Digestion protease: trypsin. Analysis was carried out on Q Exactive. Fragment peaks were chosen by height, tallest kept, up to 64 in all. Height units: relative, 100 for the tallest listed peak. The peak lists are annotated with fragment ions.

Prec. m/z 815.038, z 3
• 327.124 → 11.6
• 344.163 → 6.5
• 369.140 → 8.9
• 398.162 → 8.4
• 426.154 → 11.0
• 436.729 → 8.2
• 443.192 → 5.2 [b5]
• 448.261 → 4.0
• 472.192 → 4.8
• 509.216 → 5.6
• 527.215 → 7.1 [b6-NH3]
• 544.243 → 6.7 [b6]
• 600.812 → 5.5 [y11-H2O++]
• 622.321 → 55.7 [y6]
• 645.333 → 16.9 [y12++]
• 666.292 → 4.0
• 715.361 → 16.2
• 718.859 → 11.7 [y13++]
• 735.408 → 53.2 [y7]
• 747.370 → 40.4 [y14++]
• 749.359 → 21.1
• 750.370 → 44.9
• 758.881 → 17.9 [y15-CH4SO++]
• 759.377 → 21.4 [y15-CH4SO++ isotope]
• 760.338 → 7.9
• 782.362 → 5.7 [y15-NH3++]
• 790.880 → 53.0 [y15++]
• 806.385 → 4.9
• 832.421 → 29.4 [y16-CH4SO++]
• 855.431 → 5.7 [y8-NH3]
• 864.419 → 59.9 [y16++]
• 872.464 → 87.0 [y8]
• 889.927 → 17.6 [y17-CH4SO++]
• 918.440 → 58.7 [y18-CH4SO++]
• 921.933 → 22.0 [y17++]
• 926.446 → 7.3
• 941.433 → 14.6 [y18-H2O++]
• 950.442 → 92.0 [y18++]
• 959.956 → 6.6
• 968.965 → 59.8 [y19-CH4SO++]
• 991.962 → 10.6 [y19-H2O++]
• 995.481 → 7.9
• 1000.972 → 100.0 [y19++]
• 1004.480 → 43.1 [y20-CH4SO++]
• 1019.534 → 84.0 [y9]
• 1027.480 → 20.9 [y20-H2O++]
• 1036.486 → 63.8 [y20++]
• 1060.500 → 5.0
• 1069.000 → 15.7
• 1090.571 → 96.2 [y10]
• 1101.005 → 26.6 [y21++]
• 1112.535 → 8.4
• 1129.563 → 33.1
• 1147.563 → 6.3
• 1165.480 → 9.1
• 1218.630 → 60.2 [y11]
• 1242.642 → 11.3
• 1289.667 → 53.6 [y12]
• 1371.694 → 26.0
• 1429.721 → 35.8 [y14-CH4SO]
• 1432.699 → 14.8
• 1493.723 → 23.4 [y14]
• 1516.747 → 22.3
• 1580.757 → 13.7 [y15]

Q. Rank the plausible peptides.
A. {"GNAEATGDFSGM(ox)AQAFHISSTTAR": "almost certain"}

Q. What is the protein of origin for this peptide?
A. Inorganic phosphate transporter 2-1, chloroplastic (PHT2-1, Q38954), residues 103 to 126 (shared; other genes: 3).

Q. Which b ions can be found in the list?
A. b5 and b6.

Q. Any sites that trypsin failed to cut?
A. The peptide contains none.

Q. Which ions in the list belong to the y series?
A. y6, y7, y8, y9, y10, y11, y12, y13, y14, y15, y16, y17, y18, y19, y20 and y21.